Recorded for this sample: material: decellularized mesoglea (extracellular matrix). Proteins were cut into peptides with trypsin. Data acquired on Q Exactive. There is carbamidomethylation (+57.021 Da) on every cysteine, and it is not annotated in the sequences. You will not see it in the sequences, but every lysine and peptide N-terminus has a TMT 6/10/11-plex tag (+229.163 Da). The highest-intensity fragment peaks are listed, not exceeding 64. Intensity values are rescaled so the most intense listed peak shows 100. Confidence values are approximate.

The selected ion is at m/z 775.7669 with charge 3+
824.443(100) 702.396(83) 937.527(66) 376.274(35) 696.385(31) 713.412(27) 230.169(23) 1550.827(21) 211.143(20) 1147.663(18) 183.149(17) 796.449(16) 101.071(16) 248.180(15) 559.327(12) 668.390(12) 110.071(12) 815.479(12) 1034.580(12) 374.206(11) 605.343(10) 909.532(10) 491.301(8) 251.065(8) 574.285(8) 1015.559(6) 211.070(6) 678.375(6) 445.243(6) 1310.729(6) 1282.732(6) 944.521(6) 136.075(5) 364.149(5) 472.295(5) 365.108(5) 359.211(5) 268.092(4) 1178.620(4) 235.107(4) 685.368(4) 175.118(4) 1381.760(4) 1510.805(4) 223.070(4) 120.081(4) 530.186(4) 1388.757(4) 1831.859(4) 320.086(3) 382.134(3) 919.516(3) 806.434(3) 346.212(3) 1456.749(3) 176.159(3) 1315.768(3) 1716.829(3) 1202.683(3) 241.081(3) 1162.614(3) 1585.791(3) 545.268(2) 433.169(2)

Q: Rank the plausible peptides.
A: ELSHQLPLYAELPNDK
Confidence in the match: 0.99

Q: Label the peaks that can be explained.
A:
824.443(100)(b5) 702.396(83)(y4) 937.527(66)(b6) 376.274(35)(y1) 696.385(31)(b4) 713.412(27)(unassigned) 230.169(23)(cleaved tag) 1550.827(21)(unassigned) 211.143(20)(int(LP)) 1147.663(18)(b8) 183.149(17)(int(LP-CO)) 796.449(16)(a5) 101.071(16)(imm Q) 248.180(15)(unassigned) 559.327(12)(b3) 668.390(12)(a4) 110.071(12)(imm H) 815.479(12)(y5) 1034.580(12)(b7) 374.206(11)(int(PLY)) 605.343(10)(y3) 909.532(10)(a6) 491.301(8)(y2) 251.065(8)(unassigned) 574.285(8)(int(PLYAE)) 1015.559(6)(y7) 211.070(6)(unassigned) 678.375(6)(b4-H2O) 445.243(6)(int(PLYA)) 1310.729(6)(b9) 1282.732(6)(a9) 944.521(6)(y6) 136.075(5)(imm Y) 364.149(5)(int(YAE)) 472.295(5)(b2) 365.108(5)(unassigned) 359.211(5)(b1) 268.092(4)(unassigned) 1178.620(4)(y8) 235.107(4)(int(YA)) 685.368(4)(y4-NH3) 175.118(4)(unassigned) 1381.760(4)(b10) 1510.805(4)(b11) 223.070(4)(unassigned) 120.081(4)(unassigned) 530.186(4)(unassigned) 1388.757(4)(y10) 1831.859(4)(unassigned) 320.086(3)(unassigned) 382.134(3)(unassigned) 919.516(3)(b6-H2O) 806.434(3)(b5-H2O) 346.212(3)(unassigned) 1456.749(3)(unassigned) 176.159(3)(unassigned) 1315.768(3)(unassigned) 1716.829(3)(unassigned) 1202.683(3)(unassigned) 241.081(3)(unassigned) 1162.614(3)(unassigned) 1585.791(3)(unassigned) 545.268(2)(unassigned) 433.169(2)(unassigned)

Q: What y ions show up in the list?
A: y1, y2, y3, y4, y5, y6, y7, y8 and y10.

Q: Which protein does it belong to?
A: Maestro heat-like repeat-containing protein family member 1 (NEMVEDRAFT_v1g89449, A7RPZ1), residues 515 to 530.

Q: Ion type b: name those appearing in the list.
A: b1, b2, b3, b4, b5, b6, b7, b8, b9, b10 and b11.